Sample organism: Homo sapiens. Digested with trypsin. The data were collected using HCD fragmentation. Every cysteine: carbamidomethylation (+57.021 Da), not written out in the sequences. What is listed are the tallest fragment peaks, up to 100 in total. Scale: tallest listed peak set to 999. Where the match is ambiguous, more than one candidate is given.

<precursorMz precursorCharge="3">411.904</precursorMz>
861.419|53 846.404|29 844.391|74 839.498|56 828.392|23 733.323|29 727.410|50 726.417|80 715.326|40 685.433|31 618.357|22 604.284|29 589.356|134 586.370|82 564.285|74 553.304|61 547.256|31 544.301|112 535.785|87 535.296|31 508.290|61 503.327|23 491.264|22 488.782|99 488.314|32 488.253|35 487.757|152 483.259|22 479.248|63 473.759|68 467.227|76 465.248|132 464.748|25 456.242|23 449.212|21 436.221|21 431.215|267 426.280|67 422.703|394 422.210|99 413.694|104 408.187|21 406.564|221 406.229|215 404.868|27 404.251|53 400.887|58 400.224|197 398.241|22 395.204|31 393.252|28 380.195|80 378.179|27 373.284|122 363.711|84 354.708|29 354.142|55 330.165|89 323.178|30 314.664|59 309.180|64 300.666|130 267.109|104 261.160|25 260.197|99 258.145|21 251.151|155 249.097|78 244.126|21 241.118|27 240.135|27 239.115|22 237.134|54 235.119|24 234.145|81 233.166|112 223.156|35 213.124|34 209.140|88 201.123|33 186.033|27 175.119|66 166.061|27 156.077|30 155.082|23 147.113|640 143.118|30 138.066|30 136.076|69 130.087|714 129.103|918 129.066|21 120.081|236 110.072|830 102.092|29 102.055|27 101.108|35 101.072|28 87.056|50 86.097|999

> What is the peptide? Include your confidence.
KEHLHTDILK
Certainty: 99%
Close rivals: n/a

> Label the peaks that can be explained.
86.097  immonium L/I
129.103  y1-18
110.072  immonium H
130.087  y1-17
147.113  y1
422.703  b7-17^2+
431.215  b7^2+
406.564  precursor-17^3+ isotope
406.229  precursor-17^3+
251.151  int. HL
487.757  b8^2+
589.356  y5
373.284  y3
544.301  b9^2+
267.109  int. EH
422.210  b7-18^2+
488.782  y8^2+
260.197  y2
330.165  int. TDI
535.785  b9-17^2+
363.711  y6^2+
380.195  int. EHL
726.417  y6
249.097  int. EH-18
467.227  int. LHTD
844.391  b7-17
479.248  b8-17^2+
553.304  y9^2+
508.290  b4
314.664  b5-17^2+
839.498  y7
354.142  int. HTD
861.419  b7
223.156  int. HL-28
101.108  a1
488.314  y4
395.204  b3
535.296  b9-18^2+
323.178  b5^2+
354.708  y6-18^2+
240.135  b2-18
102.055  immonium E
378.179  b3-17
241.118  b2-17
239.115  int. HT
491.264  b4-17
258.145  b2

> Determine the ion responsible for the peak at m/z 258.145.
For m/z 258.145, the assignment is b2: the first 2 residues (KE), charge 1+.